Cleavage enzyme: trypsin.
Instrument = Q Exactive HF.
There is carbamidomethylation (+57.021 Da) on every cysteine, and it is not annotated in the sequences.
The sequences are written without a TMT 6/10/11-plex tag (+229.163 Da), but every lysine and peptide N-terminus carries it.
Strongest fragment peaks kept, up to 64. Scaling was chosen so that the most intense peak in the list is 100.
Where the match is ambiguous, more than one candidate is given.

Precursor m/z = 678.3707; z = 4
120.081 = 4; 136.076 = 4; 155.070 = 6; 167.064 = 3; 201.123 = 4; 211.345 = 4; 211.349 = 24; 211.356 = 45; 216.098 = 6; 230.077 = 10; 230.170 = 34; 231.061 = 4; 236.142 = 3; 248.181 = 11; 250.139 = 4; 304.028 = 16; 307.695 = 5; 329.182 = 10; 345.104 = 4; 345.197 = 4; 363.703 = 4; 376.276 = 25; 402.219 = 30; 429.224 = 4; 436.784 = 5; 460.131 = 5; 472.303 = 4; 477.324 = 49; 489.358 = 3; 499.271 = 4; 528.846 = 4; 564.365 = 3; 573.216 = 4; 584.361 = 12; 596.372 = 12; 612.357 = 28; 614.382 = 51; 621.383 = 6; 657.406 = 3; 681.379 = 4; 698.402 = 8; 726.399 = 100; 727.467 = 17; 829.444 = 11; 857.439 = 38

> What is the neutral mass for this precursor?
2709.454 Da, calculated as (m/z − 1.00728) × 4.

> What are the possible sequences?
DGPLNMILDDGGDLTNLIHTK [99%]

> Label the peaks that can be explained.
  216.098 internal-TN
  230.077 internal-DGG
  230.170 intact tag
  231.061 internal-DD
  307.695 y3++
  329.182 internal-LTN
  345.104 internal-DDGG
  345.197 b1
  376.276 y1
  402.219 b2
  477.324 y2
  499.271 b3
  584.361 a4
  596.372 y3-H2O
  612.357 b4
  614.382 y3
  698.402 a5
  726.399 b5
  727.467 y4
  829.444 a6
  857.439 b6